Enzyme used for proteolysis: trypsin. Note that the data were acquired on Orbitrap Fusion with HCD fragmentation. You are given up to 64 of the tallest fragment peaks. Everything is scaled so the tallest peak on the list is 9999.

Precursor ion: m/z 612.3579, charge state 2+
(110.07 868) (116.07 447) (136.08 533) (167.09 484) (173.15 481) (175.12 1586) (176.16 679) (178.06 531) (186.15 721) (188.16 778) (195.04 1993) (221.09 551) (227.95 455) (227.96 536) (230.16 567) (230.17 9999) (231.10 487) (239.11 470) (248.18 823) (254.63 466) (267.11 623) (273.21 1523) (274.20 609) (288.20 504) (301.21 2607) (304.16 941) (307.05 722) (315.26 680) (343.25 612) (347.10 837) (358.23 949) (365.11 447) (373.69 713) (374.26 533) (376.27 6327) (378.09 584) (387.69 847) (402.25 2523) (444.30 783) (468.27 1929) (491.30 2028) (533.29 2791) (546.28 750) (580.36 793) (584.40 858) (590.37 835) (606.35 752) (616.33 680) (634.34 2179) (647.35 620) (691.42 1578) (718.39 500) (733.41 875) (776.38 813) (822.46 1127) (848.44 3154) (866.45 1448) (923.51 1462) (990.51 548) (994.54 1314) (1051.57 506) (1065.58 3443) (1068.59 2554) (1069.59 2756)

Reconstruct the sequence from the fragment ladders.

The 2+ precursor ion, m/z 612.3579, has neutral mass 1222.701 Da.

With water plus a proton (19.018) as the starting point, the y ladder from the C-terminus reads:
y1 376.27: +357.25 = K(+229.16)
y2 491.30: +115.03 = D
y3 590.37: +99.07 = V
y4 691.42: +101.05 = T
y5 822.46: +131.04 = M
y6 923.51: +101.05 = T
Remainder from the last y ion to MH+: 300.20 = A with the terminal +229.16

b series, N-terminal end first, starting from the mass of a proton (1.007):
b1 301.21: +300.20 = A with the terminal +229.16
b2 402.25: +101.04 = T
b3 533.29: +131.04 = M
b4 634.34: +101.05 = T
b5 733.41: +99.07 = V
b6 848.44: +115.03 = D
From the final b ion to the full peptide (MH+, water subtracted): 357.26 = K(+229.16)

Spectrum assigned to (tmt)-ATMTVDK(tmt) (calc. 1222.700 Da).

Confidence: 0.99
Interpreted peaks: cleaved tag 230.17, a1 273.21, b1 301.21, a2 374.26, y1 376.27, b2 402.25, y2 491.30, b3 533.29, y3 590.37, a4 606.35, b4-H2O 616.33, b4 634.34, y4 691.42, b5 733.41, y5 822.46, b6 848.44, y6 923.51